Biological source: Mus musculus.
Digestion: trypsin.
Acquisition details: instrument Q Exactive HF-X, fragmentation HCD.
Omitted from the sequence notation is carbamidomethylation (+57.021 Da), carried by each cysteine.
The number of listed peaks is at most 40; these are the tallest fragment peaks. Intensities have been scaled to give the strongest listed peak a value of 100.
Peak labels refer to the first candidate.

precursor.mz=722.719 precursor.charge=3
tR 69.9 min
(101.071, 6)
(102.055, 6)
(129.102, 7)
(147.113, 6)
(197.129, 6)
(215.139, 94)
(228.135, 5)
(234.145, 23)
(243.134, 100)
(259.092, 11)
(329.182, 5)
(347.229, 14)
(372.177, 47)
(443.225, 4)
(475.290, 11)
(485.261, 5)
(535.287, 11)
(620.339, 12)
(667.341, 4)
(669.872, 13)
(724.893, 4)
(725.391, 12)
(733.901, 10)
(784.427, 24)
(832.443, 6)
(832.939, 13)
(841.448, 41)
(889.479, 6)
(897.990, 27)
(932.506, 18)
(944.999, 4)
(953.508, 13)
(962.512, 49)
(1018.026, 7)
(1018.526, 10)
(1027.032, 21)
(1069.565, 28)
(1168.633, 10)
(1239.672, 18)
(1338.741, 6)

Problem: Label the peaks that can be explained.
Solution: 101.07 -> imm Q, 102.06 -> imm E, 129.10 -> y(1)-18, 147.11 -> y(1), 215.14 -> a(2), 228.14 -> internal LN, 234.15 -> y(2), 243.13 -> b(2), 259.09 -> internal EE, 329.18 -> internal LNT, 347.23 -> y(3), 372.18 -> b(3), 443.23 -> internal NTQV, 475.29 -> y(4), 485.26 -> b(4), 535.29 -> y(9)^2, 620.34 -> y(11)^2, 669.87 -> y(12)^2, 724.89 -> y(13)-18^2, 725.39 -> y(13)-17^2, 733.90 -> y(13)^2, 784.43 -> y(14)^2, 832.44 -> y(15)-18^2, 832.94 -> y(15)-17^2, 841.45 -> y(15)^2, 889.48 -> y(16)-17^2, 897.99 -> y(16)^2, 932.51 -> y(8), 953.51 -> y(17)-18^2, 962.51 -> y(17)^2, 1018.03 -> y(18)-18^2, 1018.53 -> y(18)-17^2, 1027.03 -> y(18)^2, 1069.57 -> y(9), 1168.63 -> y(10), 1239.67 -> y(11), 1338.74 -> y(12)

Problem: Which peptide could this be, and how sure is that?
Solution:
#1 IEELNTQVAVHSEQIQISK [0.99]

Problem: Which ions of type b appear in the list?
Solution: b2, b3 and b4.

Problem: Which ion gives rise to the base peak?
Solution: m/z 243.134: b(2), the first 2 residues (IE), charge 1+.

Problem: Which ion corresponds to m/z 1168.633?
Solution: The ion y(10) accounts for m/z 1168.633: the last 10 residues (VHSEQIQISK), charge 1+.

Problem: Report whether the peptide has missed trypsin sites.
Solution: None.